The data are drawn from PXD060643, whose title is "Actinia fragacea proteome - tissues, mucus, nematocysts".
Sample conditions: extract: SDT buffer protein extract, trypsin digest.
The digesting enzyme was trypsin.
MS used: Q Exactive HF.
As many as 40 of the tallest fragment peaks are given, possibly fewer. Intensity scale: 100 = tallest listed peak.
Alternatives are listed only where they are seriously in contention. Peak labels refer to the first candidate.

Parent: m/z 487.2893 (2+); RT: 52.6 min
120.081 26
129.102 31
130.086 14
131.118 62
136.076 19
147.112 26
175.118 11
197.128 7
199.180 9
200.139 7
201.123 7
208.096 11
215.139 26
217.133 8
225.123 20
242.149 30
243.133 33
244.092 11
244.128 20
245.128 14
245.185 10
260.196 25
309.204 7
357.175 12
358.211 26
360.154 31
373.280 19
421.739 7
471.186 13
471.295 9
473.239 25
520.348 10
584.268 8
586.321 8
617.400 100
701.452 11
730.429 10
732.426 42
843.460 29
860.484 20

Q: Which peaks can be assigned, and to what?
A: 147.112 (y1 +K), 260.196 (y2 +L), 373.280 (y3 +L), 520.348 (y4 +F), 617.400 (y5 +P), 309.204 (y5^2), 732.426 (y6 +D), 860.484 (y7 +Q), 242.149 (b2 +LQ), 357.175 (b3 +D), 129.102 (y1-H2O), 130.086 (y1-NH3), 843.460 (y7-NH3), 421.739 (y7-H2O^2), 225.123 (b2-NH3), 584.268 (b5-NH3), 217.133 (int. PF-CO), 244.092 (int. QD), 245.128 (int. PF), 358.211 (int. PFL), 360.154 (int. DPF), 471.295 (int. PFLL), 473.239 (int. DPFL), 120.081 (imm. F)

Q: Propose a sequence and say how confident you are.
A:
- LQDPFLLK, confident

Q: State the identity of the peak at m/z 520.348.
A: The peak at m/z 520.348 belongs to y4, i.e. the last 4 residues (FLLK), charge 1+.

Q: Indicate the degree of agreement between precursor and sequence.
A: The m/z should be 487.2895 in theory, so the error is -0.4 ppm.

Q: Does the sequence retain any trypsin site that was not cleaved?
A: Zero missed sites.

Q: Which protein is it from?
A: Guanine nucleotide-binding protein subunit gamma (LOC116308490, A0A6P8JEE8, Actinia tenebrosa), residues 48 to 55.